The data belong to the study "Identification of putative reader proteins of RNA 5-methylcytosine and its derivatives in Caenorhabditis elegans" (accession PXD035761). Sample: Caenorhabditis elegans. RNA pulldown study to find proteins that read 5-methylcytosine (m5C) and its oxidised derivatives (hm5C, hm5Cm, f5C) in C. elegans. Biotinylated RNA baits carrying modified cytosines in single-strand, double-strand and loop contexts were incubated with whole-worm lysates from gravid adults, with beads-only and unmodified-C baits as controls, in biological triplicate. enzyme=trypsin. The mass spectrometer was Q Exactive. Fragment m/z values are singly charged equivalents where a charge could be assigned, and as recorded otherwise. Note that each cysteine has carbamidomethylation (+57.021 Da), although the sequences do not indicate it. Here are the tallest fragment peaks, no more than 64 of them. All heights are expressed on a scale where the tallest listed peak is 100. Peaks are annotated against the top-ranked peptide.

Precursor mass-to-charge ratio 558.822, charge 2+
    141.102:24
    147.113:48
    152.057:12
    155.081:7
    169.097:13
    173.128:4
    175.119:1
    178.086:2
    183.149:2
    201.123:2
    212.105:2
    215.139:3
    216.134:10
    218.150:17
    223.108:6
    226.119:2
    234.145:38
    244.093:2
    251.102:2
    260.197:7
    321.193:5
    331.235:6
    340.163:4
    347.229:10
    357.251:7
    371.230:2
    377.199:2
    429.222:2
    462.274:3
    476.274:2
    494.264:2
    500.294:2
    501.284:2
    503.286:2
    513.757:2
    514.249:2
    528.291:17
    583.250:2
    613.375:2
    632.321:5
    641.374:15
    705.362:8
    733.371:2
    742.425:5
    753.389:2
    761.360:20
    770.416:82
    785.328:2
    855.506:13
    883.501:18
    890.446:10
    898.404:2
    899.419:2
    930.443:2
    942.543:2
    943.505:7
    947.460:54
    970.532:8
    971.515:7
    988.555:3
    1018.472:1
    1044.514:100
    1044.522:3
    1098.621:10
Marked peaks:
y1 147.113
y2 234.145
y3 347.229
y4 476.274
b4 429.222
b5 528.291
b6 641.374
b6++ 321.193
b7 770.416
b8 883.501
b9 970.532
y2-H2O 216.134
y8-H2O 855.506
y9-NH3 943.505
b7-NH3 753.389
b7-NH3++ 377.199
a5 500.294
a6 613.375
a7 742.425
a9 942.543
internal IS-CO 173.128
internal IS 201.123
Top candidate: RSGQVLEISK, probability 99%
Modifications: none; Molecular formula: C47H85N15O16; Calculated monoisotopic mass: 1115.6299 Da; Cleavages seen: 6 of 9; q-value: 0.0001; Protein: V-type proton ATPase subunit B 1 (vha-12, Q19626); Order not shown by the fragments: R1-Q4